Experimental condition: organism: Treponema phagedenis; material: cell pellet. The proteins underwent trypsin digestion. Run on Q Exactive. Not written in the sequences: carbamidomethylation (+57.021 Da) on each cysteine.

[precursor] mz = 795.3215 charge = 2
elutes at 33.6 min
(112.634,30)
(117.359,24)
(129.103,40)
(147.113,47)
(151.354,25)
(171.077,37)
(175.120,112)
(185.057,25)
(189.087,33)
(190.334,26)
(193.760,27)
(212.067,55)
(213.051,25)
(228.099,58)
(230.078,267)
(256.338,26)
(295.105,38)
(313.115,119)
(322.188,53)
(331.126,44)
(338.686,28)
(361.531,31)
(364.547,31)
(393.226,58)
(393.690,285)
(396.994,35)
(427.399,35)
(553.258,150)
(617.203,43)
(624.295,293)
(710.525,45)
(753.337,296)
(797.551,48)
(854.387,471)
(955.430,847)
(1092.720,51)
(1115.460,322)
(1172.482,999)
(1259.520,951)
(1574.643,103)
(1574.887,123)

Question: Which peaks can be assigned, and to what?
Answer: y1+ at 175.120, y2+ at 322.188, y3+ at 393.226, y4+ at 553.258, y5+ at 624.295, y6+ at 753.337, y7+ at 854.387, y8+ at 955.430, y9+ at 1115.460, y10+ at 1172.482, y11+ at 1259.520, b2+ at 230.078, b3+ at 331.126, b2-H2O+ at 212.067, b2-NH3+ at 213.051, b3-H2O+ at 313.115, b6-H2O+ at 617.203, TS-H2O internal at 171.077, TS internal at 189.087

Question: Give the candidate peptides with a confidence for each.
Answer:
1) DNTSGCTTEACAFR (very strong, 99%)

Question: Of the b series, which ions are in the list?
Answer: b2 and b3.

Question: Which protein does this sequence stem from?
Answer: thioredoxin-dependent peroxiredoxin (ygaF, A0A0B7H0Z3, Treponema phagedenis), residues 39 to 52.